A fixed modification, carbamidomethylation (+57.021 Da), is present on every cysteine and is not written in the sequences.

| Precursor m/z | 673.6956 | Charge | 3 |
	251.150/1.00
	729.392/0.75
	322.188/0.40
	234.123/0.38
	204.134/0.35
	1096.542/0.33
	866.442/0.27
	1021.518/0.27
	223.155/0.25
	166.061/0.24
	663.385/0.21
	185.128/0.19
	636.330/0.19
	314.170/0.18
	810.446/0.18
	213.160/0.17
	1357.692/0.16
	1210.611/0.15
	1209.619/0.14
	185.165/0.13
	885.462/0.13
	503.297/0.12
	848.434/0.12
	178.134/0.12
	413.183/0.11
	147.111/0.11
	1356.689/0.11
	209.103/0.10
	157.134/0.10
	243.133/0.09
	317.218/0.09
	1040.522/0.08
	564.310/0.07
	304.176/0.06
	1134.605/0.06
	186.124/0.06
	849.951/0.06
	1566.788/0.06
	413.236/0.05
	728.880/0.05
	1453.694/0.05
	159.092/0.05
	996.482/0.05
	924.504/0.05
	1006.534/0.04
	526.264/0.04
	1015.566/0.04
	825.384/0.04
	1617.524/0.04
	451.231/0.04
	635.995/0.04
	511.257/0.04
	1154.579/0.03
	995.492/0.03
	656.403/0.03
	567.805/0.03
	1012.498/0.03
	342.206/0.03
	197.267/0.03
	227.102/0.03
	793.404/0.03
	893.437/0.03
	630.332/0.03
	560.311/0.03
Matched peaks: 147.111 y1 | 204.134 y2 | 317.218 y3 | 503.297 y4 | 729.392 y6 | 866.442 y7 | 995.492 y8 | 1096.542 y9 | 1209.619 y10 | 1356.689 y11 | 635.995 y16³⁺ | 251.150 b2 | 322.188 b3 | 564.310 b5 | 663.385 b6 | 810.446 b7 | 186.124 y2-H2O | 848.434 y7-H2O | 1566.788 y13-H2O | 304.176 b3-H2O | 223.155 a2 | 157.134 internal-AL-CO | 185.128 internal-AL | 209.103 internal-HA | 227.102 internal-PE | 243.133 internal-LE | 314.170 internal-ALE | 413.183 internal-PEW | 413.236 internal-ALEV | 451.231 internal-HALE | 526.264 internal-PEWI | 159.092 W immonium | 1357.692 y11 13C
Peptide: LHALEVFLTEHPEWIGK (confidence 0.99)
Modified residues: none
Chemical formula: C96H143N23O25
Theoretical neutral mass: 2018.0625 Da
Precursor error: +1.2 ppm
Backbone bonds with an ion: 14 of 16
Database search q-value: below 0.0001
Residues whose order the peaks leave open: L4-E5, P12-E13

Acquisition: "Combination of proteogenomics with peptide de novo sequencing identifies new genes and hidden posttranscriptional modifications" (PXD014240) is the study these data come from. This one is from Sordaria macrospora. Experimental condition: strain: R19027 (wild type); genotype: wild type; genome: PRJNA391581; material: mycelium; time: 7 days; medium: BMM liquid medium; method: trypsin digestion, pH 8. The digesting enzyme was trypsin.